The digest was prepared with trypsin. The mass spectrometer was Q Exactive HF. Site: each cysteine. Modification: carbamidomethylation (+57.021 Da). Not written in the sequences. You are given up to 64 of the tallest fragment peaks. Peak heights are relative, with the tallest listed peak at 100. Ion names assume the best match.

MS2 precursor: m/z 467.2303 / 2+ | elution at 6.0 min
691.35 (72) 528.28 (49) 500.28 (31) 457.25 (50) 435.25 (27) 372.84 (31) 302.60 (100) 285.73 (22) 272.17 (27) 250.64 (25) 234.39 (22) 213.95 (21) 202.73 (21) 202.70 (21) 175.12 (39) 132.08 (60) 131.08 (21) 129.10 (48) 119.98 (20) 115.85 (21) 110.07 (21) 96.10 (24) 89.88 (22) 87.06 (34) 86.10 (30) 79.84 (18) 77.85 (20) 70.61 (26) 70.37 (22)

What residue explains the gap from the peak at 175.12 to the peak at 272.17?
For a gap of 97.05, the match is proline (P), with residue mass 97.05.

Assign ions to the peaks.
175.12: y1, 272.17: y2, 457.25: y4, 528.28: y5, 691.35: y6, 87.06: a1

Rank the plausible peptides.
NQYAANPR [almost certain, 99%]

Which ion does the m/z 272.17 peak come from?
mz=272.17; ion=y2; description=the last 2 residues (PR), charge 1+

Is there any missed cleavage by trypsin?
None present.

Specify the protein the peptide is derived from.
Endoplasmic reticulum chaperone BIP (ASPBRDRAFT_25437, A0A1L9V1X6), residues 102 to 109.

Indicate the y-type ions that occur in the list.
y1, y2, y4, y5 and y6.